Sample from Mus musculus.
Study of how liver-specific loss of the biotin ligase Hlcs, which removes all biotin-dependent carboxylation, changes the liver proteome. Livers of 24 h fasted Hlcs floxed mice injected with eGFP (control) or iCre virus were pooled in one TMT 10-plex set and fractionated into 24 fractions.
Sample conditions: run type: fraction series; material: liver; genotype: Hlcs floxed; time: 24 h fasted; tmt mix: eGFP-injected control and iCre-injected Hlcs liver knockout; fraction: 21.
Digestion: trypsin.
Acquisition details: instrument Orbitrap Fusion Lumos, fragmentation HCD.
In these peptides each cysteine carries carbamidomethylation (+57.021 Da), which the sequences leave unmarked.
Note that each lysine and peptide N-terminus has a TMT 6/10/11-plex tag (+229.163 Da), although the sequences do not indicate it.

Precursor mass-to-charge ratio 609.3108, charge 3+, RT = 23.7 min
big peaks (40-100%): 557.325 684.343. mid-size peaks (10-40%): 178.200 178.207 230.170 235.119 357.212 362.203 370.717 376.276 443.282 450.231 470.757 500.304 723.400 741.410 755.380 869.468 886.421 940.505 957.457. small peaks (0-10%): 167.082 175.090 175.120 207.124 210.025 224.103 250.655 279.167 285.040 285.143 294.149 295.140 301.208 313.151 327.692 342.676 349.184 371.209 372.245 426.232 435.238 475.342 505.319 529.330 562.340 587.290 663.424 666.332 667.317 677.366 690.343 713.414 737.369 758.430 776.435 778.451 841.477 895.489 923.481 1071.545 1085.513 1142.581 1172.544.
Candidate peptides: {"AAAGGPSQAMAPHTSSR": "firm"}
Calculated monoisotopic mass: 1824.9104 Da
Bonds covered: 15 of 16
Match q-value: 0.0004
Protein match: Inositol hexakisphosphate and diphosphoinositol-pentakisphosphate kinase 2 (Ppip5k2, Q6ZQB6)
Residues: 1092-1108
Residues the ladder does not order: none
Fragment matches:
175.120	y1
207.124	internal-PH-CO
230.170	whole tag
235.119	internal-PH
285.143	y5-H2O 2+
294.149	y5 2+
295.140	internal-PSQ-H2O
301.208	b1
313.151	internal-PSQ
342.676	y6 2+
349.184	y3
372.245	b2
443.282	b3
450.231	y4
500.304	b4
529.330	a5
557.325	b5
587.290	y5
666.332	y6-H2O
667.317	y6-NH3
684.343	y6
713.414	a7
723.400	b7-H2O
737.369	y7-H2O
741.410	b7
755.380	y7
841.477	a8
869.468	b8
886.421	y8
923.481	b9-NH3
940.505	b9
957.457	y9
1071.545	b10
1085.513	y10
1142.581	b11
1172.544	y11